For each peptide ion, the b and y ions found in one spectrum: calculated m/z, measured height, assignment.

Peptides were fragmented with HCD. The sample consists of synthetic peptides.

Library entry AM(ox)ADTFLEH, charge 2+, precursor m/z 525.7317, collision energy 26
```text
156.077,19 y1
219.080,31 b2
285.119,8 y2
290.117,9 b3
398.203,6 y3
405.144,4 b4
490.213,18 y8(2+)
506.192,1 b5
545.272,7 y4
646.320,15 y5
761.346,25 y6
832.384,100 y7
```

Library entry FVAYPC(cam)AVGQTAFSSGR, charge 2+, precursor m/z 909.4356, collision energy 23
```text
232.140,2 y2
247.144,13 b2
318.181,47 b3
319.172,7 y3
406.204,7 y4
481.245,21 b4
553.273,6 y5
578.297,2 b5
624.310,4 y6
669.317,100 y13(2+)
725.358,7 y7
750.849,44 y14(2+)
786.367,16 y15(2+)
809.365,5 b7
853.416,2 y8
908.433,11 b8
910.438,33 y9
1009.506,8 y10
1080.543,5 y11
1240.574,4 y12
1337.627,93 y13
1412.667,1 b13
1500.690,2 y14
1571.727,3 y15
```

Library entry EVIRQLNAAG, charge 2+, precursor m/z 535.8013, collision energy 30
```text
147.076,56 y2
218.114,19 y3
229.118,37 b2
332.156,5 y4
370.227,7 b6(2+)
427.248,67 b7(2+)
445.241,5 y5
462.767,100 b8(2+)
498.303,10 b4
626.362,21 b5
729.400,13 y7
739.446,42 b6
842.484,29 y8
853.489,65 b7
924.526,75 b8
```

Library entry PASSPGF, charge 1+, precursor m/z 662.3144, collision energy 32
```text
169.097,18 b2
256.129,9 b3
320.160,100 y3
343.161,25 b4
407.193,16 y4
494.225,9 y5
```

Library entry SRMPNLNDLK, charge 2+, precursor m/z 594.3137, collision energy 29
```text
147.113,29 y1
244.140,5 b2
260.197,47 y2
375.181,6 b3
375.224,5 y3
464.719,11 b8(2+)
489.267,4 y4
521.261,2 b9(2+)
586.277,11 b5
602.351,1 y5
699.361,11 b6
716.394,1 y6
928.431,100 b8
944.487,5 y8
1041.515,25 b9
```

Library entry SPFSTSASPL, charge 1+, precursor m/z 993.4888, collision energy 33
```text
185.092,48 b2
229.155,74 y2
316.187,18 y3
332.160,100 b3
419.193,43 b4
520.240,16 b5
607.272,13 b6
678.309,19 b7
765.341,14 b8
```

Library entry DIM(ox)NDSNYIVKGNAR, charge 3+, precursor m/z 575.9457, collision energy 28
```text
175.119,5 y1
229.118,26 b2
273.161,5 y5(2+)
322.696,2 y6(2+)
376.154,12 b3
379.238,2 y7(2+)
417.220,25 y4
460.769,6 y8(2+)
517.791,8 y9(2+)
545.315,22 y5
561.307,32 y10(2+)
618.820,31 y11(2+)
644.384,26 y6
675.842,100 y12(2+)
740.840,14 b13(2+)
749.359,99 y13(2+)
757.468,11 y7
920.531,6 y8
1121.606,2 y10
```

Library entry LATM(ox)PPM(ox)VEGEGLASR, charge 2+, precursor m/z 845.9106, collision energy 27
```text
185.128,2 b2
262.151,1 y2
286.176,7 b3
333.188,3 y3
433.212,11 b4
503.294,3 y5
530.264,2 b5
581.282,4 y11(2+)
629.808,100 y12(2+)
689.358,5 y7
703.326,9 y13(2+)
753.850,6 y14(2+)
789.369,1 y15(2+)
818.400,4 y8
917.469,2 y9
1161.557,8 y11
1258.610,41 y12
```

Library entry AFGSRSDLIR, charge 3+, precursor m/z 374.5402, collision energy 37
```text
175.119,100 y1
219.113,5 b2
288.203,12 y2
380.227,4 y6(2+)
401.287,60 y3
423.743,7 y7(2+)
452.254,91 y8(2+)
516.314,15 y4
525.788,17 y9(2+)
603.346,51 y5
```

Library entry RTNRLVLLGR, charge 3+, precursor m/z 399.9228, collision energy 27
```text
173.116,2 y3(2+)
175.119,46 y1
229.658,7 y4(2+)
232.140,25 y2
258.156,9 b2
264.654,100 b4(2+)
279.192,2 y5(2+)
321.196,12 b5(2+)
345.224,66 y3
370.730,19 b6(2+)
372.199,7 b3
413.785,13 y7(2+)
427.272,40 b7(2+)
458.309,95 y4
470.806,14 y8(2+)
483.814,42 b8(2+)
512.325,55 b9(2+)
521.330,97 y9(2+)
557.377,39 y5
670.461,29 y6
```

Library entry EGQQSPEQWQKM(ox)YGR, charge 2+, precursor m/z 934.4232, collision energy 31
```text
175.119,13 y1
187.071,5 b2
232.140,24 y2
315.130,27 b3
395.204,33 y3
443.188,10 b4
530.221,26 b5
542.239,29 y4
669.817,45 y10(2+)
670.334,48 y5
713.333,33 y11(2+)
756.316,9 b7
777.362,20 y12(2+)
798.393,21 y6
841.391,9 y13(2+)
869.902,23 y14(2+)
884.374,13 b8
984.472,26 y7
1070.454,9 b9
1112.531,16 y8
1198.512,7 b10
1241.573,10 y9
1338.626,100 y10
1425.658,41 y11
1553.717,8 y12
```

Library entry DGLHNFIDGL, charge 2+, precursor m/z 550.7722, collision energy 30
```text
132.102,57 y1
173.056,18 b2
189.123,76 y2
286.140,26 b3
304.150,24 y3
342.659,5 b6(2+)
417.234,2 y4
423.199,22 b4
456.714,4 b8(2+)
537.242,30 b5
684.310,100 b6
797.394,50 b7
912.421,37 b8
969.442,27 b9
```